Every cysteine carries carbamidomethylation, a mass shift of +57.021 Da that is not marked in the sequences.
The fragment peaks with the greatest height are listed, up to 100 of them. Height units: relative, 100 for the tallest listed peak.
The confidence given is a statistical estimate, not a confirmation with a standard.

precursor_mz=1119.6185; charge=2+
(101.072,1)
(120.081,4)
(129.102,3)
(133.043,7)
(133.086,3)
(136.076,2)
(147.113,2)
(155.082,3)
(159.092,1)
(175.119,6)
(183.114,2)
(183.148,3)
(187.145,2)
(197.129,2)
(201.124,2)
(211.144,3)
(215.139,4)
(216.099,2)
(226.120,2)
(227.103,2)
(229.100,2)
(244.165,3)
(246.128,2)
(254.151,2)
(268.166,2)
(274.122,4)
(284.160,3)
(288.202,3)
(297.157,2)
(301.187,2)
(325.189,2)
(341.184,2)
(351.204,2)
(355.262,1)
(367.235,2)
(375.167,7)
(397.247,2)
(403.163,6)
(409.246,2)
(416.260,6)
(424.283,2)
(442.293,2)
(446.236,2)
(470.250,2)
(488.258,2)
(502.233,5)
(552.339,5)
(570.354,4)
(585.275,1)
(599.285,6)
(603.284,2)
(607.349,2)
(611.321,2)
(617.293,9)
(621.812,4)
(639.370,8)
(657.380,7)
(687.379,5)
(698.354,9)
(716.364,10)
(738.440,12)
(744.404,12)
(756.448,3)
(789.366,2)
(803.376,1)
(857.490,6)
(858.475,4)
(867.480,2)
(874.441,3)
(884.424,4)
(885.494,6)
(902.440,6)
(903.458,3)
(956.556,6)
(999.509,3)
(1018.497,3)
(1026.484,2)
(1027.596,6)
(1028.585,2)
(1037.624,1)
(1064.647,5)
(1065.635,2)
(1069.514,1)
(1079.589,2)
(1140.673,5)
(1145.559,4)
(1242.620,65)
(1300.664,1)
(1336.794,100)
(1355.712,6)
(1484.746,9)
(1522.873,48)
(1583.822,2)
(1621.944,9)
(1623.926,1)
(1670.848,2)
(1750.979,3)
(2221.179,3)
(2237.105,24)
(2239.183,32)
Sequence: TLCIEVWPVLAVIGGVDAGLR - firm, 99%
Monoisotopic mass: 2237.2242 Da
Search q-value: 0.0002
Organism: Homo sapiens
Matched peaks: 175.119 y1 | 288.202 y2 | 416.260 y4 | 687.379 y7 | 744.404 y8 | 857.490 y9 | 956.556 y10 | 1027.596 y11 | 1140.673 y12 | 1336.794 y14 | 1522.873 y15 | 1621.944 y16 | 1750.979 y17 | 215.139 b2 | 375.167 b3 | 488.258 b4 | 617.293 b5 | 716.364 b6 | 902.440 b7 | 999.509 b8 | 867.480 y17-NH3++ | 197.129 b2-H2O | 470.250 b4-H2O | 599.285 b5-H2O | 698.354 b6-H2O | 884.424 b7-H2O | 187.145 a2 | 246.128 int LC-CO | 274.122 int LC | 403.163 int CIE | 502.233 int CIEV | 133.043 C(cam) immonium | 159.092 W immonium

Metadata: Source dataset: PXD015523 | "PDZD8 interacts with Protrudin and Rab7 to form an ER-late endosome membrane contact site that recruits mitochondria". Taxonomy: Homo sapiens. The sample: strain: HCT116; material: cells; treatment: DSP crosslinking; extract: immunoprecipitation, on-bead tryptic digest. Proteolytic enzyme: trypsin. Instrument of acquisition: Q Exactive Plus. Fragments with a clear isotope pattern were recalculated as singly charged ions.